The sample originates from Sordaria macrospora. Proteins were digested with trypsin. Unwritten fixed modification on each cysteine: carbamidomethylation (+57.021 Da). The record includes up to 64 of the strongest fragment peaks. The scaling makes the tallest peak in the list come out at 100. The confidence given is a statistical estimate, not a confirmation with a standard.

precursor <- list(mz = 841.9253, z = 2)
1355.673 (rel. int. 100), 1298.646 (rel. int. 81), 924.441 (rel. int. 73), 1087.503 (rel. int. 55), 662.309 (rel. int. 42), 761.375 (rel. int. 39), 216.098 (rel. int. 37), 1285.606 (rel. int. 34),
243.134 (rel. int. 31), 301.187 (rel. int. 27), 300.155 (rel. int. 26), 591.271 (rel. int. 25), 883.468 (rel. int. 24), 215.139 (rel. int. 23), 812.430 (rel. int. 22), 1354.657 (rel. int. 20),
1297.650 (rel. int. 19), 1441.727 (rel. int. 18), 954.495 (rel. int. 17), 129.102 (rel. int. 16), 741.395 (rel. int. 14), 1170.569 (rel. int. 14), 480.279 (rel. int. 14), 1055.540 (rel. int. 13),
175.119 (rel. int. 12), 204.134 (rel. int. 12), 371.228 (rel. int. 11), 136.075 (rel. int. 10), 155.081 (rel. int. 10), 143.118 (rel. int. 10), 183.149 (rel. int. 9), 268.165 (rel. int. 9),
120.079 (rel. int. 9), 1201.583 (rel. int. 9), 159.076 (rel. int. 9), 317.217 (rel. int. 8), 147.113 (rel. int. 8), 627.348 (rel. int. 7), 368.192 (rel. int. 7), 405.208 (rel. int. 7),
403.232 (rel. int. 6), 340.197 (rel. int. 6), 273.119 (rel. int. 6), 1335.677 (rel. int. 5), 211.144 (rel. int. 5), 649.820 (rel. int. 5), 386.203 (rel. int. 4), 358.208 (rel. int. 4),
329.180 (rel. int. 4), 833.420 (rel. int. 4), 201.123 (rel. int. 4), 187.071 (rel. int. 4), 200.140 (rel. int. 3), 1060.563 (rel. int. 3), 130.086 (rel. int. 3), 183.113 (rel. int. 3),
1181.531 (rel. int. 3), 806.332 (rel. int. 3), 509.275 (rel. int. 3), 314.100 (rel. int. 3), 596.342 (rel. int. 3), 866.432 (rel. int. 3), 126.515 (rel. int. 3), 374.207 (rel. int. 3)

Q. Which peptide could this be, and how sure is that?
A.
1) TGGIGPLYYVAGETER - 0.99

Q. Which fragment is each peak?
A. 136.075 imm Y, 159.076 b(2), 175.119 y(1), 216.098 b(3), 268.165 int IGP, 301.187 a(4), 329.180 b(4), 358.208 a(5), 368.192 b(5)-H2O, 374.207 int PLY, 386.203 b(5), 405.208 y(3), 591.271 y(5), 596.342 b(7), 662.309 y(6), 741.395 b(8)-H2O, 761.375 y(7), 924.441 y(8), 1087.503 y(9), 1297.650 y(11), 1354.657 y(12)

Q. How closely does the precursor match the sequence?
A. Computed m/z 841.9229, giving +2.9 ppm error.

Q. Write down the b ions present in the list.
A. b2, b3, b4, b5 and b7.